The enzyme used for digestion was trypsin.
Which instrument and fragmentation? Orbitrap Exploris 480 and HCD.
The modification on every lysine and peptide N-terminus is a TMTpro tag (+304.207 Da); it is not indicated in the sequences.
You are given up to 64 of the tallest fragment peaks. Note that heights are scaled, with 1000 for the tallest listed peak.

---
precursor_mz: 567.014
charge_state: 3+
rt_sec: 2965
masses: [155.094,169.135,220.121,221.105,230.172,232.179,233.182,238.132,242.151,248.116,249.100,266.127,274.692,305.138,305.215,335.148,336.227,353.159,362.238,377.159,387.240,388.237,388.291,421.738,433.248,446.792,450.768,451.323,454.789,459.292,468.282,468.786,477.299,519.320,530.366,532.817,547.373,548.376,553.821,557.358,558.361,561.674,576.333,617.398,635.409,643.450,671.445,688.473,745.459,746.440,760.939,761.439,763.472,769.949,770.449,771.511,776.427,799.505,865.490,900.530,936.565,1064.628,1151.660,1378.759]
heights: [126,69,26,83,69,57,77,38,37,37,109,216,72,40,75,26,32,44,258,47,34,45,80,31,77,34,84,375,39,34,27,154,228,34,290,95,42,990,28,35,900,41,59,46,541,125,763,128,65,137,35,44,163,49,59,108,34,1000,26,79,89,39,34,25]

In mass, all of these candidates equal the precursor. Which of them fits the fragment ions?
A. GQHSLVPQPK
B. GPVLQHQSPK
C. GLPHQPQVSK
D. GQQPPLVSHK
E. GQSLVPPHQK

B, GPVLQHQSPK.

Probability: 99%
Peak assignments:
  238.13 internal QH-CO
  242.15 internal LQ
  266.13 internal QH
  274.69 y2++
  305.22 whole tag
  335.15 internal HQS-H2O
  353.16 internal HQS
  362.24 b1
  450.77 y5++
  451.32 y1
  459.29 b2
  468.79 b6++
  530.37 a3
  532.82 b7++
  548.38 y2
  558.36 b3
  576.33 b8++
  617.40 y3-H2O
  635.41 y3
  643.45 a4
  671.45 b4
  745.46 y4-H2O
  746.44 y4-NH3
  763.47 y4
  771.51 a5
  799.51 b5
  900.53 y5
  936.57 b6
  1064.63 b7
  1151.66 b8